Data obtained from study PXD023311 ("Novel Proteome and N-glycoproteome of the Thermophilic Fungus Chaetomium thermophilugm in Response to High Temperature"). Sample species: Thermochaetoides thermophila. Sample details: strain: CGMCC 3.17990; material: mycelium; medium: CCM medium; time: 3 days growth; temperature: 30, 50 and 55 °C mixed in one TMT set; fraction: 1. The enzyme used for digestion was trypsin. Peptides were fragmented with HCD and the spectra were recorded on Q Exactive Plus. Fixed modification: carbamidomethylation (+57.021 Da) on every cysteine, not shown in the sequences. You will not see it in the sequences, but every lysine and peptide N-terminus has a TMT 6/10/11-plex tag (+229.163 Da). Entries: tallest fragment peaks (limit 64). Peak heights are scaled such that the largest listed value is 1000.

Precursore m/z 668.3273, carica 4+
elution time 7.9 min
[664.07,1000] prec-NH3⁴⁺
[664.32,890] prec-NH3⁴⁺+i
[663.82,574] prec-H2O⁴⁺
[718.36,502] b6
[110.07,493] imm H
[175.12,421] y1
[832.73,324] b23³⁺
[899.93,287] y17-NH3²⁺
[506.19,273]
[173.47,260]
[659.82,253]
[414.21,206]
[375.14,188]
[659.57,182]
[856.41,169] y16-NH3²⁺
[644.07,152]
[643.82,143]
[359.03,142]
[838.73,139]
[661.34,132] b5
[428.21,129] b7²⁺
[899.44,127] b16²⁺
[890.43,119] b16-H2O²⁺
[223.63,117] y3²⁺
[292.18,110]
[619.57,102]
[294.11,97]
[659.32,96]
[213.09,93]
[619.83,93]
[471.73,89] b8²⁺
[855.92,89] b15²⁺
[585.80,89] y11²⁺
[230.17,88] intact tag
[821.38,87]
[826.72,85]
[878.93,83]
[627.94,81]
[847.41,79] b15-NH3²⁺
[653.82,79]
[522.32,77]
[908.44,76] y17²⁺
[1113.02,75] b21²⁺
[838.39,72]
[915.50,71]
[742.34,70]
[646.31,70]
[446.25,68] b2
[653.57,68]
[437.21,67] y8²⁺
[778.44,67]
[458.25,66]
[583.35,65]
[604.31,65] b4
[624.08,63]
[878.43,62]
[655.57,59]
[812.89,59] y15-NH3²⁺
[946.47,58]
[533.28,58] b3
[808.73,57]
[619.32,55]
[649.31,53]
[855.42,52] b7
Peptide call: ESSAGGHSSNNSRPISPSAGDRDR
Certainty: 99%
Chemical formula: C102[13C]4H173N38[15N]O42
Calculated monoisotopic mass: 2669.2705 Da
Mass error: +3.6 ppm
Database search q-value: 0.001
Protein match: Putative GTP binding protein (CTHT_0001700, G0RZ49)
Taxon: Chaetomium thermophilum
Neutral mass: 2669.280 Da
Order not fixed by the main ion series: E1-S2, S9-R13, P14-I15, P17-D21, R22-D23